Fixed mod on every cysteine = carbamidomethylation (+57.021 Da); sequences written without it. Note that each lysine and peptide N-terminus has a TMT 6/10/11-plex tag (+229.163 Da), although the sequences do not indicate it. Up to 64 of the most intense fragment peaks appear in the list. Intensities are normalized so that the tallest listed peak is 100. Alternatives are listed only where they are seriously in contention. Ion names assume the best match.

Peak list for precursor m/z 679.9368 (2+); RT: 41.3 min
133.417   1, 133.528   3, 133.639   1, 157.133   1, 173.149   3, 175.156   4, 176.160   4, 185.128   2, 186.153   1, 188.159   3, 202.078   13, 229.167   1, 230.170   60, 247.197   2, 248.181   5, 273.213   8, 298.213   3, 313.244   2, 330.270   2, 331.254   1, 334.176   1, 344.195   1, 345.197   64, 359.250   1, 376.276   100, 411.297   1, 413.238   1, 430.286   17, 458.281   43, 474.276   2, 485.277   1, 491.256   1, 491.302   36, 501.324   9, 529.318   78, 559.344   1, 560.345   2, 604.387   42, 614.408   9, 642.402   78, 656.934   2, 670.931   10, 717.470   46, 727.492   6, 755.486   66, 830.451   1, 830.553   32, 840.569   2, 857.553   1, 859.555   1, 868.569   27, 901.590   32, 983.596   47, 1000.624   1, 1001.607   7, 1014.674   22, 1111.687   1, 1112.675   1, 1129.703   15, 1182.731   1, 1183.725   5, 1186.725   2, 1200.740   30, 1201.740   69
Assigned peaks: 376.276 [y1]; 642.402 [b4]; 529.318 [b3]; 755.486 [b5]; 345.197 [b1]; 230.170 [intact tag]; 983.596 [b7]; 717.470 [y4]; 458.281 [b2]; 604.387 [y3]; 491.302 [y2]; 901.590 [y6]; 830.553 [y5]; 868.569 [b6]; 1014.674 [y7]; 430.286 [a2]; 670.931 [precursor-H2O++]; 614.408 [a4]; 501.324 [a3]; 727.492 [a5]; 298.213 [internal LAL]; 840.569 [a6]; 185.128 [internal LA]; 474.276 [y2-NH3]; 157.133 [internal LA-CO]; 359.250 [y1-NH3]; 411.297 [internal LALL]
Peptide call: DLALLIDK
Probability correct: 99%
Other possibilities: none found
Monoisotopic mass: 1357.8586 Da; Precursor mass error: +0.3 ppm; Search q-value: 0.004; Neutral mass: 1357.859 Da; Residues whose order the peaks leave open: none

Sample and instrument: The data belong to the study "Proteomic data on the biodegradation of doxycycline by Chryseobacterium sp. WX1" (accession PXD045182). In terms of species, the sample is from Chryseobacterium sp. P567. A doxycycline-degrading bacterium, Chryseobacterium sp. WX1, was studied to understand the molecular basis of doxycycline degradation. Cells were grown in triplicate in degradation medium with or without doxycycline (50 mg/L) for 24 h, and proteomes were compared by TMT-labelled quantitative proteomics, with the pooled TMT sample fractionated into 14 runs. Conditions of this sample: strain: WX1; material: cells; time: 24 h; medium: doxycycline degradation medium. Digestion was done with trypsin. Spectra were acquired by HCD fragmentation; the instrument was Orbitrap Exploris 480.